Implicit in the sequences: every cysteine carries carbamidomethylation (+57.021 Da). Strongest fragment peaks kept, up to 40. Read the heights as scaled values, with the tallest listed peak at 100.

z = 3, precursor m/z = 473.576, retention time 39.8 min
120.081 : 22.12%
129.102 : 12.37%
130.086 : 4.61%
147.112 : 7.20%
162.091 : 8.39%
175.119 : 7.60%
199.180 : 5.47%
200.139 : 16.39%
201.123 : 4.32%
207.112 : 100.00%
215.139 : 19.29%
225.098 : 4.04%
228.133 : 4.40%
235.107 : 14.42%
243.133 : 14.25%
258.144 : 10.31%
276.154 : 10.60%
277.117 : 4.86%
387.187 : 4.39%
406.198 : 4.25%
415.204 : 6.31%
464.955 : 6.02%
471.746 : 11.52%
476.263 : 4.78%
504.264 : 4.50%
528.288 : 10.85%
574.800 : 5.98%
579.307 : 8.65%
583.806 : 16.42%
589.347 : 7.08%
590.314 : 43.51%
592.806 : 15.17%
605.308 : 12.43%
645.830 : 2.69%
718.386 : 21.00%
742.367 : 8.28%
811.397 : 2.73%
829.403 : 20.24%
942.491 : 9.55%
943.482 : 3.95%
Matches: {"SFELLSHTVEEK": "secure, 99%"}
PTMs: none | Elemental formula: C63H99N15O22 | Share of listed intensity explained: 80% | Backbone bonds with an ion: 9 of 11 | Neutral mass: 1417.706 Da | Order not shown by the fragments: S1-F2, V9-E10
Matched peaks: 120.081 = imm. F; 129.102 = y1-H2O+; 130.086 = y1-NH3+; 147.112 = y1+; 201.123 = LS internal; 207.112 = a2+; 215.139 = EL-CO internal; 225.098 = SH internal; 235.107 = b2+; 243.133 = EL internal; 258.144 = y2-H2O+; 276.154 = y2+; 277.117 = FE internal; 387.187 = y3-H2O+; 406.198 = y7-H2O++; 415.204 = y7++; 471.746 = y8++; 504.264 = y4+; 528.288 = y9++; 583.806 = y10-H2O++; 590.314 = b5+; 592.806 = y10++; 605.308 = y5+; 742.367 = y6+; 811.397 = y7-H2O+; 829.403 = y7+; 942.491 = y8+

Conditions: Biological source: Homo sapiens. Fragmentation was carried out by HCD.